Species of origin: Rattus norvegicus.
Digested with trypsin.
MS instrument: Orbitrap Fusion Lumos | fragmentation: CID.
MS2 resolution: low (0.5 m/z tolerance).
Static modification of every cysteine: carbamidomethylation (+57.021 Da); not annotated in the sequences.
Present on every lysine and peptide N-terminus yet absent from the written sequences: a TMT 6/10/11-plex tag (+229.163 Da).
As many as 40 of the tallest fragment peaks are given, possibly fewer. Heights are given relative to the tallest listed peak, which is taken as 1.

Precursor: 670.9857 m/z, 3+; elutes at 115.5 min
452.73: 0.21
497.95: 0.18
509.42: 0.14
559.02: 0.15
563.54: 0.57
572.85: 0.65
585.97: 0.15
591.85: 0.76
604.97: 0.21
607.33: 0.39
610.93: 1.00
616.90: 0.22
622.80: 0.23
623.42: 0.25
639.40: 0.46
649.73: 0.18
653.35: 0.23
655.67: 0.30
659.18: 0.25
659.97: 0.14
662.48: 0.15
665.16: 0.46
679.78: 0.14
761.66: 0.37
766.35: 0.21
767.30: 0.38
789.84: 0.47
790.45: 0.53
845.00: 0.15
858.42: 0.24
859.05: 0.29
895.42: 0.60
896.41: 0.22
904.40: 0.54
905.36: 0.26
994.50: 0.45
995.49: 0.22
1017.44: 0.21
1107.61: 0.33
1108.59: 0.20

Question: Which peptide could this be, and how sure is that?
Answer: FGSSSAEVIHNYGHGGY, probability 99%

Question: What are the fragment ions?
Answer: 452.73 y8++; 497.95 b8++; 509.42 y9++; 559.02 y10++; 572.85 b14+++; 591.85 b15+++; 610.93 b16+++; 622.80 b10++; 653.35 y6; 659.18 y12++; 665.16 p-H2O+++; 679.78 b11++; 761.66 b12++; 766.35 b6; 767.30 y7; 789.84 b13++ or y15++; 858.42 b14++; 895.42 b7; 896.41 b7 isotope; 904.40 y8; 905.36 y8 isotope; 994.50 b8; 995.49 b8 isotope; 1017.44 y9; 1107.61 b9; 1108.59 b9 isotope

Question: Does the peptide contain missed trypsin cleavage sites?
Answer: The peptide contains none.

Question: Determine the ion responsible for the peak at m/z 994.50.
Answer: For m/z 994.50, the assignment is b8: the first 8 residues (FGSSSAEV), charge 1+.

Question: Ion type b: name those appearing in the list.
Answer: b6, b7, b8, b9, b10, b11, b12, b14, b15 and b16.

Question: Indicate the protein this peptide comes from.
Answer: D-amino-acid oxidase (Dao, O35078), residues 297 to 313.